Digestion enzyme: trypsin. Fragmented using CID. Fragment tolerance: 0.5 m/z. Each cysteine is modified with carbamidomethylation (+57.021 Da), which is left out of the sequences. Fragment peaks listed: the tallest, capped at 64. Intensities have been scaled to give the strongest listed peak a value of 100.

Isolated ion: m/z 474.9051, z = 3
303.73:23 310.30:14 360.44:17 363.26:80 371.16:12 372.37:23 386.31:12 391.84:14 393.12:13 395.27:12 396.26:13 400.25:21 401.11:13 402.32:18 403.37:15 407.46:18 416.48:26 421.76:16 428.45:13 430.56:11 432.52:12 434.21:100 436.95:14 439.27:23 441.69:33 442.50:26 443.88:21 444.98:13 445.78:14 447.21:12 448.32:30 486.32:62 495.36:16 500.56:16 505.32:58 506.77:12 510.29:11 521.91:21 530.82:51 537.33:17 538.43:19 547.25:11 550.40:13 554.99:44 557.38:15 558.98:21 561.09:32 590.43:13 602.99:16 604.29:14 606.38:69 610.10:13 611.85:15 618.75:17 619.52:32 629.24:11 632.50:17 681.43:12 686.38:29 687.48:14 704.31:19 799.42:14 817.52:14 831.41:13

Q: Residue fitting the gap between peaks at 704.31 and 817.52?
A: The distance between the peaks is 113.21, which fits the residue mass of leucine or isoleucine (L/I), 113.08.

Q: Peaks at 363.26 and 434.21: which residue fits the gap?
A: Gap 70.95: alanine (A), residue mass 71.04.

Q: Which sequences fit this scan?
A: LSQGSGSSITAAGMR
P(correct): 0.99

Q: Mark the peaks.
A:
ion	m/z
y7++	360.44
y3+	363.26
b4+	386.31
y4+	434.21
b11-H2O++	486.32
b11++	495.36
y5+	505.32
b12++	530.82
y6+	606.38
y13++	611.85
b8+	704.31
b9+	817.52